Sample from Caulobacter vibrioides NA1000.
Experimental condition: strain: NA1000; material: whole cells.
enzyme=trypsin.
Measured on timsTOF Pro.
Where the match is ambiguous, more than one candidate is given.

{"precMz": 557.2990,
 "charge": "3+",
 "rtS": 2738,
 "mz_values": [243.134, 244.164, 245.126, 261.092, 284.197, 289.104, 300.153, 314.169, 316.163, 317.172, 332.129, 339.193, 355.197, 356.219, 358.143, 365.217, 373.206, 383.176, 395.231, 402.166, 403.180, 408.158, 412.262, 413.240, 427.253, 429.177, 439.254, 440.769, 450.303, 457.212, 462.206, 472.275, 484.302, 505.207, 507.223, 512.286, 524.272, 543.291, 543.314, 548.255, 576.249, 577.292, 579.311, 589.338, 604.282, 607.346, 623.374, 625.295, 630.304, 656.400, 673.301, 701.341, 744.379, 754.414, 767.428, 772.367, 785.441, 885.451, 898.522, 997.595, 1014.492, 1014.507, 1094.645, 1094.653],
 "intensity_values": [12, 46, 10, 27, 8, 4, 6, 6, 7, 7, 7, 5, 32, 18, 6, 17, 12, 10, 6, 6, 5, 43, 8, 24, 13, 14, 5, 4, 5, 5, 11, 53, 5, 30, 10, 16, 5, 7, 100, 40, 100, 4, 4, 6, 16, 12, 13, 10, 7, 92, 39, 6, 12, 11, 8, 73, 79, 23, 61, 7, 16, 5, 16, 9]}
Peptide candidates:
* MEFPAPVIEIAVEPK, high
Backbone bonds with an ion: 12 of 14
Protein match: Elongation factor G (fusA, B8H414)
Observed mass: 1668.875 Da
Order not fixed by the main ion series: M1-E2, P14-K15
Peak annotations: {"244.164": "y2", "373.206": "y3", "472.275": "y4", "543.314": "y5", "656.400": "y6", "785.441": "y7", "898.522": "y8", "997.595": "y9", "1094.645": "y10", "261.092": "b2", "408.158": "b3", "505.207": "b4", "576.249": "b5", "673.301": "b6", "772.367": "b7", "885.451": "b8", "1014.492": "b9", "355.197": "y3-H2O", "767.428": "y7-H2O", "548.255": "a5", "243.134": "internal-IE", "245.126": "internal-FP", "284.197": "internal-IAV", "300.153": "internal-AVE", "314.169": "internal-EIA", "316.163": "internal-FPA", "356.219": "internal-IEI", "365.217": "internal-PAPV", "413.240": "internal-EIAV", "427.253": "internal-IEIA", "439.254": "internal-PVIE", "607.346": "internal-PAPVIE", "623.374": "internal-PVIEIA"}